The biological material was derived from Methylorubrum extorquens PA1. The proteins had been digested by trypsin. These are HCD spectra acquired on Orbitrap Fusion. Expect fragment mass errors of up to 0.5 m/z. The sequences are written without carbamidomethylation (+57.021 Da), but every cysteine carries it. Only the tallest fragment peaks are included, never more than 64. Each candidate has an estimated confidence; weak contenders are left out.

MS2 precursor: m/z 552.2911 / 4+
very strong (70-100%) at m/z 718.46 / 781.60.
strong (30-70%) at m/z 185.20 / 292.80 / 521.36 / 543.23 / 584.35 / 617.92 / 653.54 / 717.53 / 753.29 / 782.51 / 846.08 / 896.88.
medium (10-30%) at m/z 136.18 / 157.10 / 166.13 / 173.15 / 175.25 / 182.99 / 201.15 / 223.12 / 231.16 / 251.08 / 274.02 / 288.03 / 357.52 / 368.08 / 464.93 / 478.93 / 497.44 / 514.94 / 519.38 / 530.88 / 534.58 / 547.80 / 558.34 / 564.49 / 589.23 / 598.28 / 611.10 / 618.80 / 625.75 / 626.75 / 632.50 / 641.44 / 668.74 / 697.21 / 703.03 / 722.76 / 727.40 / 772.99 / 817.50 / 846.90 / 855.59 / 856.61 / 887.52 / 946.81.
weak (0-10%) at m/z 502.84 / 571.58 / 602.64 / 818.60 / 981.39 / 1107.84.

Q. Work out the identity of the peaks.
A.
mz,ion
175.25,y1 +R
584.35,y6
292.80,y6 2+
617.92,y11 2+
653.54,y12 2+ +A
717.53,y14 2+ +GA
753.29,y15 2+ +A
781.60,y16 2+ +G
521.36,y16 3+
846.08,y17 2+ +E
564.49,y17 3+
896.88,y18 2+ +T
598.28,y18 3+
185.20,b2 +LA
157.10,a2 or y1-H2O
981.39,y9 or b20 2+
547.80,precursor-H2O 4+
136.18,Imm-Y

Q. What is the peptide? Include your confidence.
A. LAETTEGAGAAPRPYHPLAGAR - high

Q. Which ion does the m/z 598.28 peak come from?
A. m/z 598.28 is identified as y18 3+, representing the last 18 residues (TEGAGAAPRPYHPLAGAR), charge 3+.

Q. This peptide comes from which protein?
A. Putative fatty acid synthase multidomain protein (RkpA-like wcbR-like) (TK0001_4078, A0A2N9ATX9), residues 897 to 918; it is shared, with other genes numbering 1.